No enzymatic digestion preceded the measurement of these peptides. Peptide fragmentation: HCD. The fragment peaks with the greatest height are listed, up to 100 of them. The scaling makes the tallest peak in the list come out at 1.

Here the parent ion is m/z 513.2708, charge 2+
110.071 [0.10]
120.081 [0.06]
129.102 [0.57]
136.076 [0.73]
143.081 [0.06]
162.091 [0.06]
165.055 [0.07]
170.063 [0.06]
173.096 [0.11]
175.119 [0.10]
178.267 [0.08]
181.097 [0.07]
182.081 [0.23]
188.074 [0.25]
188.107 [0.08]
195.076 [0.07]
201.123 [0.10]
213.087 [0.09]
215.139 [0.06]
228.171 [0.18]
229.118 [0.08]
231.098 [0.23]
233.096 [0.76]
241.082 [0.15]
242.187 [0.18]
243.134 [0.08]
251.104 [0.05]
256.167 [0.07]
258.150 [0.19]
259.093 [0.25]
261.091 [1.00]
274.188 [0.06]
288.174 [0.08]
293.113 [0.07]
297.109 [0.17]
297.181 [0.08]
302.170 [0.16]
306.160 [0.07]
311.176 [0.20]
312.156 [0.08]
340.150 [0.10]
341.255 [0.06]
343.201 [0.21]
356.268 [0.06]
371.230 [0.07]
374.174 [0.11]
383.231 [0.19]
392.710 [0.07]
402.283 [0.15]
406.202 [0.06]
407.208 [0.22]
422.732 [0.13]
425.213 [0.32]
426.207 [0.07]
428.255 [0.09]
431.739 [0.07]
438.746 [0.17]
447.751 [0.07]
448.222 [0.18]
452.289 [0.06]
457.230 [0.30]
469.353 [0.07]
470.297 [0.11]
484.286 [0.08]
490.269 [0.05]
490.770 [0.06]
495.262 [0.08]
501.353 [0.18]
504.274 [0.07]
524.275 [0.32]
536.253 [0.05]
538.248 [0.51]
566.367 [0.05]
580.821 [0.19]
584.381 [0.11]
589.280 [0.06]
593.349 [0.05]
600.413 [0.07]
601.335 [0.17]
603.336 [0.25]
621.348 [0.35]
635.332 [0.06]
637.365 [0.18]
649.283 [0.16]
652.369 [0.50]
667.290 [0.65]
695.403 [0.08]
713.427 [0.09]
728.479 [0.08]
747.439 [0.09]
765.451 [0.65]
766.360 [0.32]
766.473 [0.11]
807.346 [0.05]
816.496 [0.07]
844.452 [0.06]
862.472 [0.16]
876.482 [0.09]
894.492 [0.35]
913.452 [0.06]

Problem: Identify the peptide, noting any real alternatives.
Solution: MEIKVKDY (99%)

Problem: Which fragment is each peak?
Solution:
Imm-Y	136.076
y1	182.081
a2	233.096
b2	261.091
y2	297.109
int(IKV)	341.255
int(VKD)	343.201
int(KVK)	356.268
int(EIK)	371.230
b3	374.174
y6++	383.231
b7++	422.732
y7-H2O++	438.746
y7++	447.751
int(IKVK)	469.353
int(EIKV)	470.297
precursor-H2O++	504.274
y4	524.275
b5	601.335
y5-NH3	635.332
y5	652.369
y6-H2O	747.439
y6	765.451
b7	844.452
y7-H2O	876.482
y7	894.492

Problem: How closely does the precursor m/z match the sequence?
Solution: theoretical_mz=513.2704; error=+0.7 ppm.